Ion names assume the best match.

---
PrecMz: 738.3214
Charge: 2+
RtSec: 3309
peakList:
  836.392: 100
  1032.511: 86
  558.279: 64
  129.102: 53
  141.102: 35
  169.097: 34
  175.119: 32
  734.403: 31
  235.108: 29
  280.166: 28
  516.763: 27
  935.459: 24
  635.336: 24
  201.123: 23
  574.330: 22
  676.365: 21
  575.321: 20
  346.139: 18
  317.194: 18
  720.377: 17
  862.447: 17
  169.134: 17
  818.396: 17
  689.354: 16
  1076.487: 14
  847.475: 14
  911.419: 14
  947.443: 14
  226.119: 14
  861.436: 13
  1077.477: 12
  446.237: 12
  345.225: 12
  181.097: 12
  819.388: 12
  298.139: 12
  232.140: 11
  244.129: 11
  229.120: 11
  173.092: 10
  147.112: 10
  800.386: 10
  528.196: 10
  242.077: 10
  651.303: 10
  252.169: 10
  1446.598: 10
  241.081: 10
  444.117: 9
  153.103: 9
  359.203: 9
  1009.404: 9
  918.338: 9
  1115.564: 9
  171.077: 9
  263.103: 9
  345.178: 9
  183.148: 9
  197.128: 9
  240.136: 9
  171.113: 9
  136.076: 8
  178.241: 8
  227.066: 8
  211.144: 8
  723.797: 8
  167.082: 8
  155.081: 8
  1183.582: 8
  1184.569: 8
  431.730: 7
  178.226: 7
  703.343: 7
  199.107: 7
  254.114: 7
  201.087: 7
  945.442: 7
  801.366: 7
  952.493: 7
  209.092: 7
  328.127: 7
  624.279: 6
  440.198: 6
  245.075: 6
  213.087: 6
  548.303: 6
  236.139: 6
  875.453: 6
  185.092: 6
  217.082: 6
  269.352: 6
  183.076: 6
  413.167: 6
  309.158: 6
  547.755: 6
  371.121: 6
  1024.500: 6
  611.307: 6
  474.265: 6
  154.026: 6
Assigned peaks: 836.392: y7, 1032.511: y9, 558.279: y5-NH3, 175.119: y1, 235.108: a2, 516.763: y9 2+, 935.459: y8, 676.365: y6, 575.321: y5, 346.139: b3-H3PO4, 345.225: y3, 232.140: y2, 444.117: b3, 1115.564: y10-H3PO4, 263.103: b2, 474.265: y4
Call: DFT[Phospho]PVC[Carbamidomethyl]TTELGR, good, 90%
Modifications: phosphorylation on T3 and carbamidomethylation on C6; Elemental formula: C59H95N16O24PS; Calculated monoisotopic mass: 1474.6163 Da; Precursor mass error: +8.1 ppm; Intensity explained: 33%; Bonds covered: 10 of 11; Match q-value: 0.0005; Residues whose order the peaks leave open: D1-F2

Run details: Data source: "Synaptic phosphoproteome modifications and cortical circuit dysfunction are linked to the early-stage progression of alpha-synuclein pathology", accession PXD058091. Organism of origin: Mus musculus. Sample conditions: strain: C57; material: sensorimotor cortex homogenate; treatment: alpha-synuclein preformed fibrils; time: 3 months post-injection; extract: phosphopeptide enrichment (PolyMAC). Protease: trypsin. Which instrument and fragmentation? Orbitrap Fusion Lumos and HCD.